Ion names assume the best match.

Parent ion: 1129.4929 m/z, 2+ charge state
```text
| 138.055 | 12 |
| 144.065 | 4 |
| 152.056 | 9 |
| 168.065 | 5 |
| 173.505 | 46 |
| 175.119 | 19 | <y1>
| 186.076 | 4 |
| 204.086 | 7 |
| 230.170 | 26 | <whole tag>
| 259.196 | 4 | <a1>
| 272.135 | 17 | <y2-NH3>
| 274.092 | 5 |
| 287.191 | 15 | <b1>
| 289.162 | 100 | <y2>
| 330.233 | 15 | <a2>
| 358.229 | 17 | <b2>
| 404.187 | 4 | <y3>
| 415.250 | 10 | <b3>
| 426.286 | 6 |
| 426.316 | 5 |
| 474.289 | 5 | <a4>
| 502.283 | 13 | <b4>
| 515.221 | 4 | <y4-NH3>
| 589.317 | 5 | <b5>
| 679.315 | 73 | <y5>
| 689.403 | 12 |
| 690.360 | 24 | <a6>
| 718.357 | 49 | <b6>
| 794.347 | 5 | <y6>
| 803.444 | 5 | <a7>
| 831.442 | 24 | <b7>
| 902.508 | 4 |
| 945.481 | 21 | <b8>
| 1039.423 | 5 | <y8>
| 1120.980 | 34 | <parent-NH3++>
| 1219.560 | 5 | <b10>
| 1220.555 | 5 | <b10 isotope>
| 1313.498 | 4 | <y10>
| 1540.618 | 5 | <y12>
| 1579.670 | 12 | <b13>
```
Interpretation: (+229.16)-GAGSSEINC(+57.02)NMNDFQDNR
Assignment confidence: 0.99
Modified residues: a TMT 6/10/11-plex tag on the N-terminus and carbamidomethylation on C9 | Mass error: +1.0 ppm | Explained intensity: 82% | Backbone bonds with an ion: 14 of 17 | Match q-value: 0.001 | Source protein: Intermembrane lipid transfer protein VPS13D (VPS13D, Q5THJ4) | Precursor neutral mass: 2256.971 Da | Order not shown by the fragments: C9-N10, M11-N12, F14-Q15

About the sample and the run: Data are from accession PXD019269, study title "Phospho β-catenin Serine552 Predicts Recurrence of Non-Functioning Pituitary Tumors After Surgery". The sample under study is from Homo sapiens. The sample: material: pituitary tumour tissue; clinical group: non-functioning pituitary tumour; extract: TiO2 phosphopeptide enrichment; tmt channels: non-invasive/non-recurrent (126), invasive (127, 129), recurrent (130); fraction: bRPLC fraction 6. The digesting enzyme was trypsin. The instrument in this experiment was LTQ Orbitrap; ions were fragmented by HCD.